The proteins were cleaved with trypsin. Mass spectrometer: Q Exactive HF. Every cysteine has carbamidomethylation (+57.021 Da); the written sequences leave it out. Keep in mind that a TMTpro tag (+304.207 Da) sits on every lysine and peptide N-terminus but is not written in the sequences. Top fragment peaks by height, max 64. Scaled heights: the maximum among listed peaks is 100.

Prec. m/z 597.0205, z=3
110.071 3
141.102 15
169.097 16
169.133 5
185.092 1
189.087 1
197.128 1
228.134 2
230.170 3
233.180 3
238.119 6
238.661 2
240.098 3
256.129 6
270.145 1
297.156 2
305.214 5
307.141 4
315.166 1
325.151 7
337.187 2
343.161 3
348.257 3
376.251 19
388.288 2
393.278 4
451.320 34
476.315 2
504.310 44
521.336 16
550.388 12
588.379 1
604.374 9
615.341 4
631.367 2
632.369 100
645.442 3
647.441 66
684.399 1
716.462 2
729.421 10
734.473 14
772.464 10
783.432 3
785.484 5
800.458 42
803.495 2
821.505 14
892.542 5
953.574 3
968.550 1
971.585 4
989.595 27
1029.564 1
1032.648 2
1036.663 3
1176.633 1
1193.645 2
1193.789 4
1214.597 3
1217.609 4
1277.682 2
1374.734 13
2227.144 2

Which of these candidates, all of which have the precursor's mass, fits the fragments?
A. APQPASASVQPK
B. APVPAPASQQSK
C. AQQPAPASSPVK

Option C.

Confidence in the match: very strong
Matched peaks: 451.320 [y1]; 550.388 [y2]; 647.441 [y3]; 734.473 [y4]; 821.505 [y5]; 892.542 [y6]; 989.595 [y7]; 376.251 [b1]; 504.310 [b2]; 632.369 [b3]; 729.421 [b4]; 800.458 [b5]; 968.550 [b7]; 716.462 [y4-H2O]; 803.495 [y5-H2O]; 971.585 [y7-H2O]; 615.341 [b3-NH3]; 783.432 [b5-NH3]; 348.257 [a1]; 476.315 [a2]; 604.374 [a3]; 772.464 [a5]; 141.102 [int. PA-CO]; 169.097 [int. PA]; 169.133 [int. PV-CO]; 185.092 [int. SP]; 197.128 [int. PV]; 238.119 [int. PAS-H2O]; 256.129 [int. PAS]; 297.156 [int. QPA]; 337.187 [int. PAPA]; 343.161 [int. PASS]; 305.214 [cleaved tag]